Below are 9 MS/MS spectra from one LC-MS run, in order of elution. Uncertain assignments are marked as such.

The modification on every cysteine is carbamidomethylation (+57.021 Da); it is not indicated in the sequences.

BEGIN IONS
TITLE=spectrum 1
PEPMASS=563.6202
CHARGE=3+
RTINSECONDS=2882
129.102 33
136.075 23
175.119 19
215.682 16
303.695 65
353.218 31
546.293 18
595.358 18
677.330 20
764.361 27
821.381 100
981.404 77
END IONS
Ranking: {"NKPGVVLCGSMEELR": "high"}
Mods: only the fixed ones; Matched intensity: 52%; Taxon: Streptococcus mutans
Fragment assignments: y1 (175.119), y4 (546.293), y5 (677.330), y6 (764.361), y7 (821.381), b6 (595.358), internal PGVV (353.218)

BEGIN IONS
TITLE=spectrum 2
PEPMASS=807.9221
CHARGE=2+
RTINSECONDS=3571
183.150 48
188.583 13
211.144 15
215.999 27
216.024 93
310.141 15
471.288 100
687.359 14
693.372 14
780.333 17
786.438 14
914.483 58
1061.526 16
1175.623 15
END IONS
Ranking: {"ETPIIM[+15.9949]GAVTDPVGAK": "fairly high"}
Mods: oxidation on M6; Matched intensity: 51%; Taxon: Streptococcus mutans
Fragment assignments: y5 (471.288), y7 (687.359), y8 (786.438), y10 (914.483), y11 (1061.526), b3-H2O (310.141), internal PI (211.144)

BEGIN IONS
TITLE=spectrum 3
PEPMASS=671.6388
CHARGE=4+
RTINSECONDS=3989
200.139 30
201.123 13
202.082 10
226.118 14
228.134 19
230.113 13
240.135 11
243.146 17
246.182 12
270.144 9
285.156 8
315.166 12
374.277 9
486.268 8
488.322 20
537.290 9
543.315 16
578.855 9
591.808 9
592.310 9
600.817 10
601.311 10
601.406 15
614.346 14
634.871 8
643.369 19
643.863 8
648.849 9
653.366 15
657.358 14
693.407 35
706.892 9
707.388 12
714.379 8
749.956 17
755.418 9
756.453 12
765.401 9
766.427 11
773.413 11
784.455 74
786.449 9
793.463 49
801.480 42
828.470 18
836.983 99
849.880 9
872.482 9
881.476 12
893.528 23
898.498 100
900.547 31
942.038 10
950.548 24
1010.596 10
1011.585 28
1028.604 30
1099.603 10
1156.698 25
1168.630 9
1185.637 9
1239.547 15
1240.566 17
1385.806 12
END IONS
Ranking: {"LEQAVRQIFDLRPAGIIKM[+15.9949]LDLK": "low"}
Fragment assignments: y22(4+) (643.369), b9(2+) (543.315), b10(2+) (600.817), b11(2+) (657.358), y9-H2O (1028.604), b10-H2O(2+) (591.808), b10-NH3(2+) (592.310), b11-NH3(2+) (648.849)

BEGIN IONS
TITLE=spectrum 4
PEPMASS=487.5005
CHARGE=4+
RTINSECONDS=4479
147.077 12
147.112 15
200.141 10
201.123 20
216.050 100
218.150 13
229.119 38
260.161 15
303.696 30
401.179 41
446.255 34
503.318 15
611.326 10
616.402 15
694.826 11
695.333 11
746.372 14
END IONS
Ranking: {"DERIPDVRDYELDLAK": "fairly high"}
Mods: none; Matched intensity: 41%; Taxon: Streptococcus mutans
Fragment assignments: y1 (147.112), y2 (218.150), y4 (446.255), b3 (401.179), b5 (611.326), b11(2+) (694.826), y2-H2O (200.141), y2-NH3 (201.123), b11(2+)+i (695.333)

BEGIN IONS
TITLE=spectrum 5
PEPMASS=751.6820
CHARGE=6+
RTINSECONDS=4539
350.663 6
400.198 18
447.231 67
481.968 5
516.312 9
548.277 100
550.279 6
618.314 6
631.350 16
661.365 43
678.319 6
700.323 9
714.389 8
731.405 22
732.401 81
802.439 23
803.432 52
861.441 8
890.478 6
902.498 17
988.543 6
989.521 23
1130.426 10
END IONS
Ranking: {"VHYYHADSGELQVNRFEADKDGNWYYLDSNGEALTGSQR": "low"}
Fragment assignments: y4 (447.231), y5 (548.277), y6 (661.365), y7 (732.401), y8 (861.441), b3 (400.198), b5 (700.323), b5(2+) (350.663), y7-H2O (714.389)

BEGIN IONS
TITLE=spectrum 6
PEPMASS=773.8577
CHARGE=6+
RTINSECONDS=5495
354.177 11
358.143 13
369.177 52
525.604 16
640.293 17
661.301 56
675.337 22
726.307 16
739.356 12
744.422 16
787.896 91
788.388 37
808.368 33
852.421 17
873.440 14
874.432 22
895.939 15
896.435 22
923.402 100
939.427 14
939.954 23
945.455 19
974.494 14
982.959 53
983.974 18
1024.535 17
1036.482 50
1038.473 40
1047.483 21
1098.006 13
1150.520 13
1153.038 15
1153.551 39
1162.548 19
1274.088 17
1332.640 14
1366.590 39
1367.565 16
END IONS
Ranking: {"RQNFDFDLNESPEMPAAEPQQTQSSSEPQQSAFGDWNLRR": "fairly high"}
Mods: none; Matched intensity: 71%; Taxon: Streptococcus mutans
Fragment assignments: y5 (744.422), y11(2+) (675.337), y12(2+) (739.356), y13(2+) (787.896), y13(3+) (525.604), y14(2+) (852.421), y15(2+) (895.939), y17(2+) (982.959), y22(2+) (1274.088), b5 (661.301), b6 (808.368), b7 (923.402), b8 (1036.482), b9 (1150.520), b10(2+) (640.293), b11 (1366.590), y11-NH3 (1332.640), y18-NH3(2+) (1038.473), y20-NH3(2+) (1153.038), internal PQQ (354.177), internal PEM (358.143), internal PAAE (369.177), y15(2+)+i (896.435)

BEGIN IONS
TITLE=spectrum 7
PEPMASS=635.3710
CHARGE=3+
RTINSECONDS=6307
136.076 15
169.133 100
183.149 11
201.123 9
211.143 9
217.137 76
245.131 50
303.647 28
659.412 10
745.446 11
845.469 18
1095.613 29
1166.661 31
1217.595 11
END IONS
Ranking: {"IMVAPLIAHLADQGITLK": "fairly high"}
Mods: none; Matched intensity: 60%
Fragment assignments: y6 (659.412), y8 (845.469), y10 (1095.613), y11 (1166.661), y14(2+) (745.446), b2 (245.131), a2 (217.137), internal PL-CO (183.149), internal PL (211.143)

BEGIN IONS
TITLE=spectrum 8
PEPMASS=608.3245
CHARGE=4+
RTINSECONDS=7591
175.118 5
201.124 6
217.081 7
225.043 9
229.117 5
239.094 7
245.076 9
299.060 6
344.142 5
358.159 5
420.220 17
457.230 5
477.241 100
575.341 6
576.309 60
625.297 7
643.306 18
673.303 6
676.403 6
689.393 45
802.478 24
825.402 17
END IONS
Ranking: {"QALSDAGLSLSEIDEVILVGGSTR": "fairly high"}
Mods: none; Matched intensity: 89%; Taxon: Streptococcus mutans
Fragment assignments: y1 (175.118), y4 (420.220), y5 (477.241), y6 (576.309), y7 (689.393), y8 (802.478), b7 (643.306), b7-H2O (625.297), b9-H2O (825.402), internal LS (201.124), internal SE (217.081), internal ID (229.117), internal DE (245.076), internal DEV (344.142), internal EID (358.159), internal IDEV (457.230)

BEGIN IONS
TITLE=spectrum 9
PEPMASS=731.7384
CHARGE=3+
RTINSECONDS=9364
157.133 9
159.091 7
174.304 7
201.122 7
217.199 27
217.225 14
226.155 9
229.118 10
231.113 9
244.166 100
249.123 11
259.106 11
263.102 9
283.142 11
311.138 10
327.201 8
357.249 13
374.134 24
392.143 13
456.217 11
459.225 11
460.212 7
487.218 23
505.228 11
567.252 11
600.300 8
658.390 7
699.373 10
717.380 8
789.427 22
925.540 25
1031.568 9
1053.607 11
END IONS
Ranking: {"EFDLLVYFLQNQNVILPK": "fairly high"}
Mods: none; Matched intensity: 71%; Taxon: Streptococcus mutans
Fragment assignments: y2 (244.166), y3 (357.249), y8 (925.540), y9 (1053.607), b3 (392.143), b4 (505.228), b6 (717.380), y2-H2O (226.155), b2-H2O (259.106), b3-H2O (374.134), b4-H2O (487.218), b5-H2O (600.300), b6-H2O (699.373), a2 (249.123), internal DL-CO (201.122), internal DL (229.118), internal FD (263.102), internal YF-CO (283.142), internal YF (311.138), internal NVI (327.201), internal NQNV (456.217)

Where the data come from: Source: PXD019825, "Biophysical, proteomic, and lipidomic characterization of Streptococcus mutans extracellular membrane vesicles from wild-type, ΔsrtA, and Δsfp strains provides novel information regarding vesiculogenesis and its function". The sample was obtained from Streptococcus mutans serotype C. The sample: material: cytoplasmic membrane; medium: Terleckyj defined medium; genotype: sfp deletion. Protease used: trypsin. Mass spectrometer used: Q Exactive HF.